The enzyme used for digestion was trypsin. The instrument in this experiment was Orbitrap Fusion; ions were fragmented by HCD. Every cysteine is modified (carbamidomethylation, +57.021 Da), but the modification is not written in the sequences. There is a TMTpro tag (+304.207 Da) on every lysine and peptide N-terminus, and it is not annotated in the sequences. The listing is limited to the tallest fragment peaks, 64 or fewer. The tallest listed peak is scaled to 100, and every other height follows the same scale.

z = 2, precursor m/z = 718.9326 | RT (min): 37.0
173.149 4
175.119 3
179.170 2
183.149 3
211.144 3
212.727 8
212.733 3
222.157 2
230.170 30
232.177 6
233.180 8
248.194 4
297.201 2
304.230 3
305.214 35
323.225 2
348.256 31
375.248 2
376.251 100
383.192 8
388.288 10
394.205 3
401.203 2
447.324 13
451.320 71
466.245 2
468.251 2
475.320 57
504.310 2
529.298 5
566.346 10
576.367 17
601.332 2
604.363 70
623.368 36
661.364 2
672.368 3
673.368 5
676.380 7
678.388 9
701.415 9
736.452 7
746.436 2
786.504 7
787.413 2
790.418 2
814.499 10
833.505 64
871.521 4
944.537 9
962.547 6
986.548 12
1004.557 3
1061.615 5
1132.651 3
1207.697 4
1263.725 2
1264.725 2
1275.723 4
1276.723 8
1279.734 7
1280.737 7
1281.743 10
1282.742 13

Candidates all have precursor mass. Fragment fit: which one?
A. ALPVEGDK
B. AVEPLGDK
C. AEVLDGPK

(B)
How many b and y ions match? 8 for A, 14 for B and 6 for C.

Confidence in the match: confident
Fragment annotation: 183.149: int(PL-CO), 211.144: int(PL), 305.214: cleaved tag, 348.256: a1, 376.251: b1, 383.192: int(PLGD), 447.324: a2, 451.320: y1, 475.320: b2, 566.346: y2, 576.367: a3, 604.363: b3, 623.368: y3, 701.415: b4, 736.452: y4, 786.504: a5, 814.499: b5, 833.505: y5, 871.521: b6, 944.537: y6-H2O, 962.547: y6, 986.548: b7, 1061.615: y7